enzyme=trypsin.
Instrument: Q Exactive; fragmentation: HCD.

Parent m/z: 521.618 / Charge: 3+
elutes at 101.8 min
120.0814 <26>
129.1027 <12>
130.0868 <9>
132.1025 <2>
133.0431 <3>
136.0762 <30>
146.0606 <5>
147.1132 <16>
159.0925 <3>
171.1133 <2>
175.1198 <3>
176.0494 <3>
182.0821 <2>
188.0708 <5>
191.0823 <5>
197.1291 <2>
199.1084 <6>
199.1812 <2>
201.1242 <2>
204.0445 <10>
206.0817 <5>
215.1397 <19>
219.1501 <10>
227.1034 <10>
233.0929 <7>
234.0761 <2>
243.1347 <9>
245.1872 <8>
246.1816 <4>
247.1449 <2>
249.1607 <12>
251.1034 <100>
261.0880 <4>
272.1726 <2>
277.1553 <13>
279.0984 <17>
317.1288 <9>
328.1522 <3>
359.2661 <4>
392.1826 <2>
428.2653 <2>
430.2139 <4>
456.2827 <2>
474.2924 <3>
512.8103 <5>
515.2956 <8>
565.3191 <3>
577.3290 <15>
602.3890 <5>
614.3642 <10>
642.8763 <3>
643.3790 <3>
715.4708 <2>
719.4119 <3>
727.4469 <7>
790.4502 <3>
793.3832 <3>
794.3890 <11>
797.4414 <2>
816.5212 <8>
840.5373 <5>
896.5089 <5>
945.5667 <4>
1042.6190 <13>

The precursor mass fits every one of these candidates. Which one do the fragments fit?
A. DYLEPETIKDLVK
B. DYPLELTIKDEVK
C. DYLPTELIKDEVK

Answer: A, DYLEPETIKDLVK.

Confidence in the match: 0.99
Peak annotations: y(1)-H2O 129.1027, y(1)-NH3 130.0868, Imm-Y 136.0762, y(1) 147.1132, int(TI-H2O) 197.1291, int(EP-CO) 199.1084, int(TI) 215.1397, int(EP) 227.1034, int(LE) 243.1347, y(2) 246.1816, int(YL-CO) 249.1607, a(2) 251.1034, b(2)-H2O 261.0880, int(YL) 277.1553, b(2) 279.0984, int(PET) 328.1522, y(3) 359.2661, b(3) 392.1826, y(4)-H2O 456.2827, y(4) 474.2924, y(9)-H2O²⁺ 512.8103, y(10)-H2O²⁺ 577.3290, y(5) 602.3890, y(11)²⁺ 642.8763, y(11)²⁺+i 643.3790, y(6) 715.4708, y(7) 816.5212, y(8) 945.5667, y(9) 1042.6190